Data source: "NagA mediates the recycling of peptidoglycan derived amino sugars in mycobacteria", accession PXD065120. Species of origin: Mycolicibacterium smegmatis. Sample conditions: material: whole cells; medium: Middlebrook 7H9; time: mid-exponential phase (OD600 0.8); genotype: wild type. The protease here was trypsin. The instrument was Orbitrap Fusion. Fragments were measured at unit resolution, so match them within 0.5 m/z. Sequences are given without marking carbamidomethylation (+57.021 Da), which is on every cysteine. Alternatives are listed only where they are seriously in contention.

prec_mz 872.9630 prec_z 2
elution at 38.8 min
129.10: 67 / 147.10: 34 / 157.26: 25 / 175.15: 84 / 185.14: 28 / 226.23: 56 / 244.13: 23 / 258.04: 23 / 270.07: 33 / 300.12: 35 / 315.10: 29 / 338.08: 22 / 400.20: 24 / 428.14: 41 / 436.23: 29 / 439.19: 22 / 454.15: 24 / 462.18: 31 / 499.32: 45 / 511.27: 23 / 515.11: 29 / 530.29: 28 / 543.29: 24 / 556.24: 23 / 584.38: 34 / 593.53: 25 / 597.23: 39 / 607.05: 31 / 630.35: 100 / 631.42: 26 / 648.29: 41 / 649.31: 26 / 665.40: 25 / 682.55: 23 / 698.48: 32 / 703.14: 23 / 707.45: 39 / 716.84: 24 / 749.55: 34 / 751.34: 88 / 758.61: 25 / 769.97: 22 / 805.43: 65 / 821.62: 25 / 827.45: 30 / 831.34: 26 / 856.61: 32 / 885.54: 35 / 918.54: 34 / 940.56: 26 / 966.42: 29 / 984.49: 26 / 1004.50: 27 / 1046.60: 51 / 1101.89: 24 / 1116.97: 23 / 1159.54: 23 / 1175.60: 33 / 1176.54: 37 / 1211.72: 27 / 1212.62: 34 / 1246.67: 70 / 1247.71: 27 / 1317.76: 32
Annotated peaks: 175.15 y1 +R; 805.43 y8; 918.54 y9 +I; 1046.60 y10 +Q; 1175.60 y11 +E; 1246.67 y12 +A; 1317.76 y13 +A; 751.34 y15^2 +LA; 244.13 b2 +KD; 428.14 b4 +LA; 499.32 b5 +A; 827.45 b8 +AEQ; 940.56 b9 +I; 593.53 b12^2 +SAS; 543.29 y5-17; 226.23 b2-18; 400.20 a4; 1247.71 y12 iso1
Candidates: {"KDLAAAEQISASAVSQR": 0.99}
Modified residues: none
Theoretical neutral mass: 1743.9115 Da
Intensity explained: 35%
Cleavages seen: 9 of 16
Organism: Mycolicibacterium smegmatis
Neutral mass: 1743.911 Da